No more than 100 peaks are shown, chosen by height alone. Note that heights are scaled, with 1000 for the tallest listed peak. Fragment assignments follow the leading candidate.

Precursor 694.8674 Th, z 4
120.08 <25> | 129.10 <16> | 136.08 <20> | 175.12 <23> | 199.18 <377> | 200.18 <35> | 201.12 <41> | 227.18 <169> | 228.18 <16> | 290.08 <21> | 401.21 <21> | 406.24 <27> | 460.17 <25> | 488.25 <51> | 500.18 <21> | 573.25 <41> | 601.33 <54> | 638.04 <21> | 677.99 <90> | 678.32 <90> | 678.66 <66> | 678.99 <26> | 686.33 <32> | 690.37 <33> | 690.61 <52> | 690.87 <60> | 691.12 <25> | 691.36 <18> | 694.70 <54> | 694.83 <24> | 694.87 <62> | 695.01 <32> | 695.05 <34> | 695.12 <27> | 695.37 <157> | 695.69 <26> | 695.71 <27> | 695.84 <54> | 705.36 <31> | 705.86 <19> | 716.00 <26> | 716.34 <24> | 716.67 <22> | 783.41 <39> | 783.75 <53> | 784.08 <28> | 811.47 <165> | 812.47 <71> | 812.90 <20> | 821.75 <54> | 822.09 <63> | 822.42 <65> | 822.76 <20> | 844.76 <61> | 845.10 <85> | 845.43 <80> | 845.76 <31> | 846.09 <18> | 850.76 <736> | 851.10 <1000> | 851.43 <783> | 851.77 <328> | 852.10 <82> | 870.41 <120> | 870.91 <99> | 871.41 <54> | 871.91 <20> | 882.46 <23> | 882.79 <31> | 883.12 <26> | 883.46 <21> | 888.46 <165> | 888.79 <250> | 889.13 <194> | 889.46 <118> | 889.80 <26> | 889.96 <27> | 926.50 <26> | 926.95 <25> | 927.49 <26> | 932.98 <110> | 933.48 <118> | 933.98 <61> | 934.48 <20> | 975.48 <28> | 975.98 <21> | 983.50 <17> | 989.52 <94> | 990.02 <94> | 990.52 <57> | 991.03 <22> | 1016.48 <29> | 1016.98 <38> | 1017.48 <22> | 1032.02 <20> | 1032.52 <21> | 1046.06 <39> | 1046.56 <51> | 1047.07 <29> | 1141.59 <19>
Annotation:
y1: 175.12
y3: 401.21
y4: 488.25
y5: 601.33
y7: 811.47
y7++: 406.24
y8: 926.50
y10: 1141.59
y16++: 932.98
y17++: 989.52
y18++: 1046.06
y20+++: 783.41
y21+++: 821.75
y22+++: 850.76
y23+++: 888.46
b2: 227.18
b6: 686.33
b17++: 983.50
b18++: 1032.02
a2: 199.18
p-H2O++++: 690.37
p-NH3++++: 690.61
LS internal: 201.12
SDEQ internal: 460.17
a2 isotope: 200.18
b2 isotope: 228.18
p-NH3++++ isotope: 690.87
p-NH3++++ 2nd isotope: 691.12
p-NH3++++ 3rd isotope: 691.36
y20+++ isotope: 783.75
y20+++ 2nd isotope: 784.08
y7 isotope: 812.47
y21+++ isotope: 822.09
y21+++ 2nd isotope: 822.42
y21+++ 3rd isotope: 822.76
y22+++ isotope: 851.10
y22+++ 2nd isotope: 851.43
y22+++ 3rd isotope: 851.77
y23+++ isotope: 888.79
y23+++ 2nd isotope: 889.13
y23+++ 3rd isotope: 889.46
y16++ isotope: 933.48
y16++ 2nd isotope: 933.98
y16++ 3rd isotope: 934.48
y17++ isotope: 990.02
y17++ 2nd isotope: 990.52
y17++ 3rd isotope: 991.03
b18++ isotope: 1032.52
y18++ isotope: 1046.56
y18++ 2nd isotope: 1047.07
Leading candidate: ILSDEQLLSTERLHSQDPLLSPER
Posterior probability: 99%
Other possibilities: n/a
Molecular formula: C119H198N34O42 | Theoretical neutral mass: 2775.4403 Da | Precursor error: +0.1 ppm | Precursor neutral mass: 2775.440 Da | Residues whose order the peaks leave open: E5-Q6, S9-H14, S15-Q16, P22-E23

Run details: Sample conditions: run type: standard. Tandem mass spectra were obtained by HCD. These are synthetic peptides, not a digest.